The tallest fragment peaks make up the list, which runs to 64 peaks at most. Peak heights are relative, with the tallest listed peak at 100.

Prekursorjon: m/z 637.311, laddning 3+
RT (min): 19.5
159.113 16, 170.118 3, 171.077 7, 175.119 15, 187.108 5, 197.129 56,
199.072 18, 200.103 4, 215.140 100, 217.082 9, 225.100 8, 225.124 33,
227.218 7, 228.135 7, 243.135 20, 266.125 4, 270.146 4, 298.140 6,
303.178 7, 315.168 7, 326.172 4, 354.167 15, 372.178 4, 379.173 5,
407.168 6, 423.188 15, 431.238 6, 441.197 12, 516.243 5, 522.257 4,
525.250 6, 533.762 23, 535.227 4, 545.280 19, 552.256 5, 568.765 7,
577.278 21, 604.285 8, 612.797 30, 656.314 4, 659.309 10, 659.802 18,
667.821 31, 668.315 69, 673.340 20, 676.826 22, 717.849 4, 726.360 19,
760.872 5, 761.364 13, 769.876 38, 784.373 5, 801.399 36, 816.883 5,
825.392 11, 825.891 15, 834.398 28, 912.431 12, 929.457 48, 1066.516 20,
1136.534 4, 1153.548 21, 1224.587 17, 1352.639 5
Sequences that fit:
  ELESVQASHQQQNQQR (secure, 99%)
Chemical formula: C76H124N28O30 | Monoisotopic mass: 1908.9038 Da | Matched intensity: 77% | Bonds covered: 14 of 15 | From protein: Sarcolemma associated protein (slmapb, Q7ZVP6) | Order not shown by the fragments: E1-L2
Peaks accounted for:
215.14	a2+
929.46	y7+
769.88	y13++
801.40	y6+
225.12	b2-H2O+
667.82	y11-H2O++
612.80	y10++
834.40	y14++
533.76	y8++
676.83	y11++
1153.55	y9+
577.28	y9++
673.34	y5+
243.14	b2+
1066.52	y8+
726.36	y12++
545.28	y4+
199.07	int. ES-H2O
1224.59	y10+
159.11	int. SV-CO
354.17	b3-H2O+
825.89	y14-NH3++
175.12	y1+
761.36	y13-NH3++
912.43	y7-NH3+
441.20	b4-H2O+
825.39	y14-H2O++
217.08	int. ES
604.29	y10-NH3++
225.10	int. SH
315.17	int. SVQ
568.77	y9-NH3++
303.18	y2+
228.14	int. VQ
431.24	y3+
525.25	y8-NH3++
1352.64	y11+
784.37	y6-NH3+
760.87	y13-H2O++
187.11	int. SV
656.31	y5-NH3+
717.85	y12-NH3++
266.13	int. HQ
200.10	int. QA
372.18	b3+

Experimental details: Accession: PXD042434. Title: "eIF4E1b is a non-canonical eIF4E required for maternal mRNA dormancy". Organism: Danio rerio. Protease: trypsin. Fragmented using HCD.